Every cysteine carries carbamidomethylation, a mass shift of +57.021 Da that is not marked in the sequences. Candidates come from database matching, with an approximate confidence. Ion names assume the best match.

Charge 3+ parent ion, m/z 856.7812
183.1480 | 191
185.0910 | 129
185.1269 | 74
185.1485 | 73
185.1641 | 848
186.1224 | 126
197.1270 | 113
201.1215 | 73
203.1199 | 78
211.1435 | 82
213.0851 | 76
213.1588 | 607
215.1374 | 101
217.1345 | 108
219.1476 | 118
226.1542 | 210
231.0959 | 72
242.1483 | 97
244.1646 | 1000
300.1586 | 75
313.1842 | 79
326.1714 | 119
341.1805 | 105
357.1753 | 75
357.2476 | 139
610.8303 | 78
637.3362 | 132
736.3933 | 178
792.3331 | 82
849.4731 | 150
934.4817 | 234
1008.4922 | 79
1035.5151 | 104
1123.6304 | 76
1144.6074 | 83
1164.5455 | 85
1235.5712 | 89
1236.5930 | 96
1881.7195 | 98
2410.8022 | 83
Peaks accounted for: {"244.1646": "y2+ +PK", "357.2476": "y3+ +L", "1035.5151": "y8+", "1164.5455": "y9+ +E", "1235.5712": "y10+ +A", "213.1588": "b2+ +VL", "736.3933": "b7+", "849.4731": "b8+ +L", "610.8303": "b11++ +KQD", "226.1542": "y2-H2O+", "185.1641": "a2+", "183.1480": "internal LP-CO", "185.1269": "internal AL", "211.1435": "internal LP", "213.0851": "internal ET-H2O", "231.0959": "internal ET", "357.1753": "internal QDL"}
Candidate peptides:
#1 VLVDTHALKQDLAETFDEWLPK, 90%
Modified residues: none | Theoretical neutral mass: 2567.3272 Da | Precursor mass error: -2.1 ppm | Share of listed intensity explained: 63% | Backbone bonds with an ion: 9 of 21 | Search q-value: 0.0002 | Source protein: Uncharacterized protein (NITMOv2_0744, A0A0K2G8B8) | Position in protein: 435-456 | Organism: Nitrospira moscoviensis | Neutral mass: 2567.322 Da | Order not shown by the fragments: V1-L2, V3-A7, K9-D11, T15-W19, P21-K22

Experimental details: The material is from Nitrospira moscoviensis. Conditions of this sample: run type: fraction series; strain: M-1; genome: NZ_CP011801.1; material: cells; medium: NOB mineral salts medium with nitrite; setting: membrane bioreactor, steady state; extract: soluble protein fraction, high pH reversed-phase fractionated; fraction: high pH fraction 7. The protease here was trypsin. Acquisition instrument: Q Exactive.